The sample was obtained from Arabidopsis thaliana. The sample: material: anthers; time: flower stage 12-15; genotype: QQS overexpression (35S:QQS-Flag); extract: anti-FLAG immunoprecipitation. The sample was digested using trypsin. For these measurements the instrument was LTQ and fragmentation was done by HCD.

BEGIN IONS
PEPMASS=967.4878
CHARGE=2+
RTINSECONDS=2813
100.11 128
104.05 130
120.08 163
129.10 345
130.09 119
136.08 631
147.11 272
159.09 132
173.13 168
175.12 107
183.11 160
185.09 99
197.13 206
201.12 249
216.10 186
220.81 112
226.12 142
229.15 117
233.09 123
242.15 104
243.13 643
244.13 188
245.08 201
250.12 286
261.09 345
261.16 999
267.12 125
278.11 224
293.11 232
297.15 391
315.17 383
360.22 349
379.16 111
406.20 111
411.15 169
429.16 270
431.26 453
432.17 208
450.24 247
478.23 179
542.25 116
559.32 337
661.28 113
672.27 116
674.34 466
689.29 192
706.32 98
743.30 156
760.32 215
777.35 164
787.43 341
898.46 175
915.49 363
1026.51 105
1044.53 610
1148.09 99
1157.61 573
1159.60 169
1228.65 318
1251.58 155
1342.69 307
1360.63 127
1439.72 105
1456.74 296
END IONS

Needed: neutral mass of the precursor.
Applying (m/z − 1.00728) × 2 yields 1932.961 Da.

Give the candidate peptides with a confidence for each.
VTNYNNALEQLDQAVNK
ID confidence: high, 99%

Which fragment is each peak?
261.16 y2
243.13 internal LE
136.08 imm. Y
1044.53 y9
1157.61 y10
674.34 y6
431.26 y4
297.15 b3-H2O
315.17 b3
915.49 y8
360.22 y3
129.10 y1-H2O
787.43 y7
559.32 y5
1228.65 y11
1342.69 y12
1456.74 y13
250.12 internal NY-CO
147.11 y1
201.12 b2
450.24 a4
278.11 internal NY
760.32 b7-NH3
689.29 b6-NH3
244.13 y2-NH3
216.10 internal TN
478.23 b4
898.46 y8-NH3
173.13 a2
777.35 b7
183.11 b2-H2O
130.09 y1-NH3
379.16 internal TNY
1439.72 y13-NH3
242.15 internal QL
706.32 b6

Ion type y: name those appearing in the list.
y1, y2, y3, y4, y5, y6, y7, y8, y9, y10, y11, y12 and y13.

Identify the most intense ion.
Ion y2 is the peak at m/z 261.16: the last 2 residues (NK), charge 1+.

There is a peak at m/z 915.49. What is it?
The peak at m/z 915.49 is assigned to y8, which represents the last 8 residues (QLDQAVNK), charge 1+.